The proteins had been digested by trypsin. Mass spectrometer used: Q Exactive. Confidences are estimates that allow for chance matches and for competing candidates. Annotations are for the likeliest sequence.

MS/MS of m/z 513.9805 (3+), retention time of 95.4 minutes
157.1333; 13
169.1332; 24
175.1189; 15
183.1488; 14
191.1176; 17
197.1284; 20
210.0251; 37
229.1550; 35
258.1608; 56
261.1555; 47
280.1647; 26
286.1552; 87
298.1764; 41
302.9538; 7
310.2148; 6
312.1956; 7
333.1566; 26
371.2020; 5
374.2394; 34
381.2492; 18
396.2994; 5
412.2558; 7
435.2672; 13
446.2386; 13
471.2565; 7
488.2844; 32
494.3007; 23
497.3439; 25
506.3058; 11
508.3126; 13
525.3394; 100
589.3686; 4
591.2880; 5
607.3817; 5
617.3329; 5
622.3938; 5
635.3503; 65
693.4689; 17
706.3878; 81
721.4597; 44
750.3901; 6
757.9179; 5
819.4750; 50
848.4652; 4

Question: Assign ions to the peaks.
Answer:
  261.1555 y3 +GGK
  374.2394 y4 +L
  488.2844 y5 +N
  635.3503 y6 +F
  706.3878 y7 +A
  819.4750 y8 +I
  412.2558 b4
  525.3394 b5 +L
  622.3938 b6 +P
  721.4597 b7 +V
  471.2565 y5-17
  497.3439 a5
  693.4689 a7
  169.1332 internal-VP-28
  197.1284 internal-VP
  280.1647 internal-PSL-18
  298.1764 internal-PSL
  310.2148 internal-LPV
  333.1566 internal-AFN
  381.2492 internal-PVIA
  446.2386 internal-IAFN
  494.3007 internal-PSLPV
  607.3817 internal-PSLPVI

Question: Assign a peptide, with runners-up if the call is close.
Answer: KVPSLPVIAFNLGGK - secure